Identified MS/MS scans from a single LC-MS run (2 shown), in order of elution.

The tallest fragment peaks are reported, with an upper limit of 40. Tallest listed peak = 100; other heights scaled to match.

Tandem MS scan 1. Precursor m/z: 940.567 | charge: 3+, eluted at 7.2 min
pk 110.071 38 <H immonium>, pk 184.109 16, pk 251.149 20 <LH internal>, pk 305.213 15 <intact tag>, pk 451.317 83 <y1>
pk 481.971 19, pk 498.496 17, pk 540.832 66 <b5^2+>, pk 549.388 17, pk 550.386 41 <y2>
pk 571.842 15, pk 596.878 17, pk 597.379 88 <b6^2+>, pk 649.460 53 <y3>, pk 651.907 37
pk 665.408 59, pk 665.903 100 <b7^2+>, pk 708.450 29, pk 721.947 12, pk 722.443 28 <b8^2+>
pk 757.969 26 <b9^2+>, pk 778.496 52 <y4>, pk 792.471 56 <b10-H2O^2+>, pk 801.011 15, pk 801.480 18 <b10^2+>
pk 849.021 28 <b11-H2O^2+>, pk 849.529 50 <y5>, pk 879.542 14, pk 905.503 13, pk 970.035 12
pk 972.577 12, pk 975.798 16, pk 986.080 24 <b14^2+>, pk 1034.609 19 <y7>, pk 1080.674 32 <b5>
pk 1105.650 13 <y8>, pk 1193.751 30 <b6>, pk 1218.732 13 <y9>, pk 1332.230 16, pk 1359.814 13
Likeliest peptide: [+304.2071]-K[+304.2071]GNTALHIASLAGQAEVVK[+304.2071] [confident]

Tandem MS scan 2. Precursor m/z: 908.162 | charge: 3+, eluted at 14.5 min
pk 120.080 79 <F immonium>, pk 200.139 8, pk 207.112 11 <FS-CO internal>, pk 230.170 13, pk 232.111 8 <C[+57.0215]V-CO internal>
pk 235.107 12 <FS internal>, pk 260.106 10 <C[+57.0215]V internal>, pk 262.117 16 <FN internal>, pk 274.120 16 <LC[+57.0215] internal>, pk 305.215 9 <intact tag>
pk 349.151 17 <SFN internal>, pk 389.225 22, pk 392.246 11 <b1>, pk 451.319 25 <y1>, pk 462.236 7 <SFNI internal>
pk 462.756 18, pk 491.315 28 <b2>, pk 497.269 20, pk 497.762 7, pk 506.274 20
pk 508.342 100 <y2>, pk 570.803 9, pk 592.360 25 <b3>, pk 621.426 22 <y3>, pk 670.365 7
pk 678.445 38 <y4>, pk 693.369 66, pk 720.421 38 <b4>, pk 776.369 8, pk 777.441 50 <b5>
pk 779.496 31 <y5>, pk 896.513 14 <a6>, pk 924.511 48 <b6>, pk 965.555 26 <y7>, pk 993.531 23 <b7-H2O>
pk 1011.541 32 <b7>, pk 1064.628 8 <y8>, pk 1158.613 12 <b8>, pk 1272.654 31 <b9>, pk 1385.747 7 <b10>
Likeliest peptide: [+304.2071]-SVTQGFSFNILC[+57.0215]VGETGIGK[+304.2071] [confident]

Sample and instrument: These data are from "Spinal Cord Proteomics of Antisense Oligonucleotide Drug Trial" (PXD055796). Sample: Homo sapiens. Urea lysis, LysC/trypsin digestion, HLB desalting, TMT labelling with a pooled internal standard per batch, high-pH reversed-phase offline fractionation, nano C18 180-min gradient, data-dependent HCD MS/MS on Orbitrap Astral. Sample details: run type: fraction series; material: spinal cord tissue; extract: high-pH reversed-phase peptide fraction; fraction: 28. Digest: trypsin. The fragmentation method was HCD, and the measurements were made on Orbitrap Astral.